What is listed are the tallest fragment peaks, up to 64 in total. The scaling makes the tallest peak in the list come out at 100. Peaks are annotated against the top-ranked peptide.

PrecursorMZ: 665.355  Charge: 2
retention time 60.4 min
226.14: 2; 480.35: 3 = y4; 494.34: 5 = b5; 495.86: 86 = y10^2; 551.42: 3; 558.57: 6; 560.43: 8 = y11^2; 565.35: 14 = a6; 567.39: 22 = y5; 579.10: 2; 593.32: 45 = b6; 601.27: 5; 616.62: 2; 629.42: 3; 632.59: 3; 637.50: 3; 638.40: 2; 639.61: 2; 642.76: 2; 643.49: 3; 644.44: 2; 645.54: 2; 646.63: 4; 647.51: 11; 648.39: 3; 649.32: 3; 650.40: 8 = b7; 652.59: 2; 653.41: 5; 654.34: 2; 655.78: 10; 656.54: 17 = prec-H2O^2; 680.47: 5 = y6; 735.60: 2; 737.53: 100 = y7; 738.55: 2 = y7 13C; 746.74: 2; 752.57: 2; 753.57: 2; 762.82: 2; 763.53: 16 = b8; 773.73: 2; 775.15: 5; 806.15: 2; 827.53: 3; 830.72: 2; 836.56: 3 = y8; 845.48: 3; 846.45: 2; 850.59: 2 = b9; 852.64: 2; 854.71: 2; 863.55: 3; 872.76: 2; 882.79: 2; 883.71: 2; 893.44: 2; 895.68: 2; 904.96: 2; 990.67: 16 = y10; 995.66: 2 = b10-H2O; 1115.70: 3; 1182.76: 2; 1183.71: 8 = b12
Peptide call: (pyro)-QVEPGVGISYGLK
Confidence: very high, 99%
Formula: C61H96N14O19
Calculated monoisotopic mass: 1328.6976 Da
Matched intensity: 73%
Backbone bonds with an ion: 8 of 12
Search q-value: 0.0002
Protein match: Alanine racemase (alr2, Q180W0)
Residues: 259-271
Protein's organism: Clostridioides difficile
Order not shown by the fragments: Q1-V2, P4-G5, Y10-L12

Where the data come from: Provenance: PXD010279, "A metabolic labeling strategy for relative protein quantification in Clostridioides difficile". This one is from Clostridioides difficile 630. enzyme=trypsin. How were the spectra acquired? On LTQ Orbitrap Velos, using CID. Low-resolution MS/MS; allow 0.5 m/z on fragment masses.